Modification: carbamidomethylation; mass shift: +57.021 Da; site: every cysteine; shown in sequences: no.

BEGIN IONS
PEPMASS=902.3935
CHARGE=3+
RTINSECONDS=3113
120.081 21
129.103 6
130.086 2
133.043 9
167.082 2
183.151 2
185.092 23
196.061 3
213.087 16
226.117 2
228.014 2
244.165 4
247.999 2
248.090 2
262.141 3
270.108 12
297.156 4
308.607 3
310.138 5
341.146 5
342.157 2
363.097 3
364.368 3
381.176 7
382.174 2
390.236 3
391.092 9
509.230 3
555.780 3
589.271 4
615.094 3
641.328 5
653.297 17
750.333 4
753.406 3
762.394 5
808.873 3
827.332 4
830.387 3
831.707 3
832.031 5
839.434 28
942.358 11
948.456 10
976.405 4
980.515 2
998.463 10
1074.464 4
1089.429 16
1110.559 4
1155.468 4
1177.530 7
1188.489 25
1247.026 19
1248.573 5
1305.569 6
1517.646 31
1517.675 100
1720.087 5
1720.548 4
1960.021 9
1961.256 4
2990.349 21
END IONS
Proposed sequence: DPPAQGCSEFVPDGAGGDGESAVDKDK [confident, 99%]
PTMs: only the fixed ones | Elemental formula: C111H169N31O46S | Error: +1.0 ppm | Intensity explained: 64% | Bonds covered: 14 of 26 | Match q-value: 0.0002 | Taxon: Drosophila melanogaster | Precursor neutral mass: 2704.159 Da | Residues whose order the peaks leave open: D1-P2, G6-E9, P12-D13, G16-D18, G19-E20, S21-D24, D26-K27
Matched peaks: 262.14 (y2+); 390.24 (y3+); 762.39 (y7+); 948.46 (y9+); 1177.53 (y12+); 589.27 (y12++); 1248.57 (y13+); 1305.57 (y14+); 653.30 (y14++); 1517.68 (y16+); 808.87 (y17++); 1247.03 (y25++); 213.09 (b2+); 310.14 (b3+); 381.18 (b4+); 509.23 (b5+); 942.36 (b9+); 1089.43 (b10+); 1188.49 (b11+); 129.10 (y1-H2O+); 130.09 (y1-NH3+); 750.33 (y16-H2O++); 185.09 (a2+); 270.11 (PDG internal); 297.16 (PAQ internal); 341.15 (PDGA internal); 120.08 (imm F); 133.04 (imm C(cam))

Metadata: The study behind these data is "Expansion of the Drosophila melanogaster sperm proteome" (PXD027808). Sample organism: Drosophila melanogaster. Recorded for this sample: strain: w1118; material: sperm from seminal vesicles; time: 7 days old; medium: cornmeal medium. Digestion: trypsin. Instrument | Q Exactive.